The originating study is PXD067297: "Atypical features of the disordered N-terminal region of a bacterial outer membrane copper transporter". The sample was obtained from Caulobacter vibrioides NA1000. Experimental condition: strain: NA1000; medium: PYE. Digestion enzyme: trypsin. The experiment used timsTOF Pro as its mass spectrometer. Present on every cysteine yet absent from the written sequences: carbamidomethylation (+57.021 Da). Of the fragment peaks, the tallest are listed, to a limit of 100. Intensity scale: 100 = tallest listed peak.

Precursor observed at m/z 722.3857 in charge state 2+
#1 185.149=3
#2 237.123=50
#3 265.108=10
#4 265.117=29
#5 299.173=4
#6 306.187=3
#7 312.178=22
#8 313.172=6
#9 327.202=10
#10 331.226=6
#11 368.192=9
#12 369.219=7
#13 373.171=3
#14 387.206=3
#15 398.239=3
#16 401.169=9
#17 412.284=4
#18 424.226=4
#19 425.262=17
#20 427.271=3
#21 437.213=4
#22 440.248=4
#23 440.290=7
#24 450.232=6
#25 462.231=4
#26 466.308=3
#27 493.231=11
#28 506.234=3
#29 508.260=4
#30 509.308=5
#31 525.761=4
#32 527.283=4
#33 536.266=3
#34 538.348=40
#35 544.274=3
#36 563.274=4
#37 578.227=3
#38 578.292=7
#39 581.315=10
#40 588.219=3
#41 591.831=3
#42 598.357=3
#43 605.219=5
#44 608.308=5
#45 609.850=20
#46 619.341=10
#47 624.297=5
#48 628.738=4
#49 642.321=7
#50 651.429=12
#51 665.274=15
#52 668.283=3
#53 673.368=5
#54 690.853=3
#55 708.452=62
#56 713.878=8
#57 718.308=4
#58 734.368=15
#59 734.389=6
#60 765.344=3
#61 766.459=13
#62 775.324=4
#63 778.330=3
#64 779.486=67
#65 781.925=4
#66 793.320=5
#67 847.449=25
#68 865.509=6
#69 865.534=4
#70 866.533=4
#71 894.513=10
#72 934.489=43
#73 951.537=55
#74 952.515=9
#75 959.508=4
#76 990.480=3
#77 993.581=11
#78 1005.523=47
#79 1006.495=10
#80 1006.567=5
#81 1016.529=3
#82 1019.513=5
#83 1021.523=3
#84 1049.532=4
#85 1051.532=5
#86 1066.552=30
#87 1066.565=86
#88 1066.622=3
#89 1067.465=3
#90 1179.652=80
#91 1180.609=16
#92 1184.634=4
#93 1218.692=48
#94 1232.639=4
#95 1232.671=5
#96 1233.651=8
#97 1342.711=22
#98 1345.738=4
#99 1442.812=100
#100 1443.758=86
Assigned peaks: y2 +HR 312.178, y3 +L 425.262, y4 +L 538.348, y5 +I 651.429, y6 +G 708.452, y7 +A 779.486, y8 +D 894.513, y9 +G 951.537, y10 +D 1066.565, y11 +I 1179.652, y12 +Y 1342.711, b2 +TY 265.117, b4 +ID 493.231, b6 +GD 665.274, b10 1019.513, y10-NH3 1049.532, y11-H2O++ 581.315, b7-H2O 718.308, b8-H2O 775.324, a2 237.123, precursor-NH3++ 713.878, precursor 1443.758, int(IDGD) 401.169
Peptide matches: {"TYIDGDAGILLHR": "99%"}
Modifications: none | Precursor mass error: +3.5 ppm | Explained intensity: 51% | Bond coverage: 11 of 12 | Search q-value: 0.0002 | Protein match: Citrate synthase (CCNA_01983, A0A0H3C985) | Protein positions: 57-69 | Protein's organism: Caulobacter vibrioides | Precursor neutral mass: 1442.757 Da | Termini: one end was not made by the enzyme